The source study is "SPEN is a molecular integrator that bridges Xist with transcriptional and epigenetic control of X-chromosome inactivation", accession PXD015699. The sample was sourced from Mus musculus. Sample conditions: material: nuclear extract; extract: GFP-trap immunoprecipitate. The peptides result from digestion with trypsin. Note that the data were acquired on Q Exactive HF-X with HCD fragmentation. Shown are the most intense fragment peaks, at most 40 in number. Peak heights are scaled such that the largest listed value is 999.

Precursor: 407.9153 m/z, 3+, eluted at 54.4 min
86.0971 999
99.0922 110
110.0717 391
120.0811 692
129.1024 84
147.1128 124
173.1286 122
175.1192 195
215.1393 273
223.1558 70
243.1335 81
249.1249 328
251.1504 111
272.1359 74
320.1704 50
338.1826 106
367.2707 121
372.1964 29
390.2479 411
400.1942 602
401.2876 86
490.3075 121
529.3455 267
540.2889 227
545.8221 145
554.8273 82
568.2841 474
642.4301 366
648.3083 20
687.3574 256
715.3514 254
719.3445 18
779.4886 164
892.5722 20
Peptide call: LESLHLQLIR, 99%
Elemental formula: C55H96N16O15
Calculated mass: 1220.7241 Da
Error: -0.0 ppm
Backbone bonds with an ion: 8 of 9
Protein: BEN domain-containing protein 3 (Bend3, Q6PAL0)
Protein positions: 296-305
Species: Mus musculus
Order not shown by the fragments: none
Identified fragments: 86.0971 = L/I immonium, 110.0717 = H immonium, 175.1192 = y1, 215.1393 = a2, 223.1558 = internal LH-CO, 243.1335 = b2, 251.1504 = internal LH, 320.1704 = internal SLH-H2O, 338.1826 = internal SLH, 390.2479 = y6^2+, 401.2876 = y3, 490.3075 = y8^2+, 529.3455 = y4, 545.8221 = y9-H2O^2+, 554.8273 = y9^2+, 642.4301 = y5, 779.4886 = y6, 892.5722 = y7